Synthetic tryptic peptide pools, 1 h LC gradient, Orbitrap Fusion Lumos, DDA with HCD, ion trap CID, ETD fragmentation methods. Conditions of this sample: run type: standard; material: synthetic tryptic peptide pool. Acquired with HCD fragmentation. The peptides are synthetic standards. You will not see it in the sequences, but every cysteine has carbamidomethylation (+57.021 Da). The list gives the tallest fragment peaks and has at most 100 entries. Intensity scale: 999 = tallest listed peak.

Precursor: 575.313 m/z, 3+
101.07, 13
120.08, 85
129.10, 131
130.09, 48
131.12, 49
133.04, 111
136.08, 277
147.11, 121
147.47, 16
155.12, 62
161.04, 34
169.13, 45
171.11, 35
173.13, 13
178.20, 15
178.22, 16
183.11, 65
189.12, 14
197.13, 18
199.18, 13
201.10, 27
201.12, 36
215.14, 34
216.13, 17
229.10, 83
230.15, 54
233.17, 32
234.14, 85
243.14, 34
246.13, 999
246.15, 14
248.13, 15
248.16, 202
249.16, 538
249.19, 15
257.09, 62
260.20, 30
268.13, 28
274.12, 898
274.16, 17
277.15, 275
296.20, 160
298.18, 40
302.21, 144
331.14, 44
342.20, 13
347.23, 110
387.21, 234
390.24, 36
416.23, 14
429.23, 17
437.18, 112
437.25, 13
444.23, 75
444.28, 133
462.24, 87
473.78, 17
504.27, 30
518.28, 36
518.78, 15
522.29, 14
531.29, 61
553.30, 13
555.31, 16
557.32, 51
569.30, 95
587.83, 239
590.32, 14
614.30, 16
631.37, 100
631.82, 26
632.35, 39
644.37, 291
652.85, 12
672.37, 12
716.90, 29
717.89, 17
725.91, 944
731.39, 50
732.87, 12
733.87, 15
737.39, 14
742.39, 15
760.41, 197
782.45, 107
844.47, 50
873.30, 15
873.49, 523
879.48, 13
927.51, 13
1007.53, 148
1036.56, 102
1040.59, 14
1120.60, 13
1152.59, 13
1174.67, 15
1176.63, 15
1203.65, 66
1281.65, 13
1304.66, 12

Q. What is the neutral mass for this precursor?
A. 1722.917 Da, obtained as 3 × (m/z − 1.00728).

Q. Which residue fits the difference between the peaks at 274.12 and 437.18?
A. The separation is 163.06, consistent with tyrosine (Y) at residue mass 163.06.

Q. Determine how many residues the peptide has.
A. The peptide is 14 residues long.

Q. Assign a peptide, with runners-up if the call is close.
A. CLYLLDRFAQPVTK (0.99)

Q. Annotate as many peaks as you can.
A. y1 (147.11) | y2 (248.16) | y3 (347.23) | y4 (444.28) | y8^2+ (473.78) | y9^2+ (531.29) | y10^2+ (587.83) | y11^2+ (644.37) | y12^2+ (725.91) | y13^2+ (782.45) | b2 (274.12) | b3 (437.18) | b9 (1152.59) | y1-18 (129.10) | y1-17 (130.09) | y2-18 (230.15) | y5-17 (555.31) | y9-18^2+ (522.29) | y12-18^2+ (716.90) | b10-18^2+ (631.82) | a1 (133.04) | a2 (246.13) | precursor-18^3+ (569.30) | internal-PV-28 (169.13) | internal-VT-28 (173.13) | internal-VT-18 (183.11) | internal-PV (197.13) | internal-VT (201.12) | internal-LY-28 (249.16) | internal-LY (277.15) | internal-PVT (298.18) | internal-LLD (342.20) | internal-LYL (390.24) | internal-FAQP (444.23) | immonium Q (101.07) | immonium F (120.08) | immonium Y (136.08)

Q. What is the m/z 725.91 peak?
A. The peak at m/z 725.91 comes from y12^2+, that is, the last 12 residues (YLLDRFAQPVTK), charge 2+.